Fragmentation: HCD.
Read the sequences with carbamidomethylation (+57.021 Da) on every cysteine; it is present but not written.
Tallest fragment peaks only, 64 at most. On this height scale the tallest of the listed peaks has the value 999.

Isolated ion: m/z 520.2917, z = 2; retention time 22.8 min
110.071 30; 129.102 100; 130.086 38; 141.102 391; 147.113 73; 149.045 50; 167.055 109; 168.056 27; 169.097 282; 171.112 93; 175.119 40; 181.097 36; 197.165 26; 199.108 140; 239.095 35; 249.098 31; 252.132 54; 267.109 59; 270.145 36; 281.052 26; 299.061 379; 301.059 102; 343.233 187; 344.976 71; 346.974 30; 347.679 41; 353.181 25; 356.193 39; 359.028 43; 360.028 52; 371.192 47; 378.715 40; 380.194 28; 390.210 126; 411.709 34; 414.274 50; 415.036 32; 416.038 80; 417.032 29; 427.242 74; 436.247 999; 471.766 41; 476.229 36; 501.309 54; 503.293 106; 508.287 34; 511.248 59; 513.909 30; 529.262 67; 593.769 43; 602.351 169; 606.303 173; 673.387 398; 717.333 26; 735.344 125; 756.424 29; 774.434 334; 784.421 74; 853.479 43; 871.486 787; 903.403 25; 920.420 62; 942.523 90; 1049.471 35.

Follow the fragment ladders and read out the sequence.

In neutral form, the 2+ precursor at m/z 520.2917 has a mass of 1038.569 Da.

y series read C-terminus first; origin at water plus a proton (19.018):
y1 147.113: +128.095 = K
y3 343.233: +196.120 = maybe P + V; order not shown
y4 414.274: +71.041 = A
y6 602.351: +188.077 = maybe G + M, or S + T; order not shown
y7 673.387: +71.036 = A
y8 774.434: +101.047 = T
y9 871.486: +97.052 = P
y10 942.523: +71.037 = A
Beyond the last y ion, up to the whole peptide (MH+): 97.05 = P

Reading, N- to C-terminus: PAPTA[188.077 Da]A[196.120 Da]K (unresolved stretches are given as masses).

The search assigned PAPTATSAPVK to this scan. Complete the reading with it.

188.077 = TS (calculated 188.080)
196.120 = PV (calculated 196.121)
The whole peptide comes to 1038.571 Da, against 1038.569 measured.

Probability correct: 99%
Marked peaks:
  129.102 y1-H2O
  130.086 y1-NH3
  141.102 a2
  147.113 y1
  169.097 b2
  171.112 int(PT-CO)
  181.097 int(PT-H2O)
  199.108 int(PT)
  252.132 int(APT-H2O)
  270.145 int(APT)
  343.233 y3
  371.192 int(PTAT)
  378.715 y8-H2O++
  414.274 y4
  427.242 y9-H2O++
  436.247 y9++
  471.766 y10++
  529.262 int(PTATSA)
  602.351 y6
  673.387 y7
  756.424 y8-H2O
  774.434 y8
  853.479 y9-H2O
  871.486 y9
  942.523 y10